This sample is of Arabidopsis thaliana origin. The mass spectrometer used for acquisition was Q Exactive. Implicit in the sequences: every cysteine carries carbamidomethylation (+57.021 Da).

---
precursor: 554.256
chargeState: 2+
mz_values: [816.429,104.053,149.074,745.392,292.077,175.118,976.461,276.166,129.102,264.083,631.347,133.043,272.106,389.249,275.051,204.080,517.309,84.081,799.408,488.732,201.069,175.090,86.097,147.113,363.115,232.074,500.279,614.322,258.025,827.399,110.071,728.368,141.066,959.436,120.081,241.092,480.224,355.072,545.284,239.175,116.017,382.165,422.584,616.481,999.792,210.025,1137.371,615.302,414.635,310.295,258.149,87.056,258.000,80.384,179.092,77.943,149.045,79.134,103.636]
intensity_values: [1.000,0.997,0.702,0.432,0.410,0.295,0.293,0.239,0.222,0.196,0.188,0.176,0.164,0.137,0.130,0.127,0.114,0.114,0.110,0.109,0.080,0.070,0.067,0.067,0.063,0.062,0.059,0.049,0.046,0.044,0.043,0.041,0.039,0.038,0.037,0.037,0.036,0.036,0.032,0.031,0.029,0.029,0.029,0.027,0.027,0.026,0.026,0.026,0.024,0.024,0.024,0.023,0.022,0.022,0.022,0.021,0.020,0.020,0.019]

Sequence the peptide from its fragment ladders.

The 2+ precursor at m/z 554.256 corresponds to a neutral mass of 1106.497 Da.

y ladder, starting at 19.018 for water plus a proton, read from the C-terminus:
y1 175.118: +156.100 = R
y2 276.166: +101.048 = T
y3 389.249: +113.083 = L/I
y4 517.309: +128.060 = Q
y5 631.347: +114.038 = N
y6 745.392: +114.045 = N
y7 816.429: +71.037 = A
y8 976.461: +160.032 = C(+57.02)
The whole peptide (MH+) lies 131.04 above the last y ion, matching M

With a proton (1.007) as the starting point, the b ladder from the N-terminus reads:
b2 292.077: +291.070 = tentatively C(+57.02) + M, order unknown
b3 363.115: +71.038 = A

The sequence assigned to this spectrum is MCANNQLTR, and its computed mass is 1106.496 Da. Caveat: nothing in these steps tells L from I.

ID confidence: 99%
Fragment ions:
816.429 → y(7)
104.053 → Imm-M
745.392 → y(6)
292.077 → b(2)
175.118 → y(1)
976.461 → y(8)
276.166 → y(2)
264.083 → a(2)
631.347 → y(5)
133.043 → Imm-C(cam)
389.249 → y(3)
204.080 → int. CA-CO
517.309 → y(4)
799.408 → y(7)-NH3
488.732 → y(8)++
86.097 → Imm-L/I
363.115 → b(3)
232.074 → int. CA
500.279 → y(4)-NH3
614.322 → y(5)-NH3
728.368 → y(6)-NH3
959.436 → y(8)-NH3
480.224 → y(8)-NH3++
87.056 → Imm-N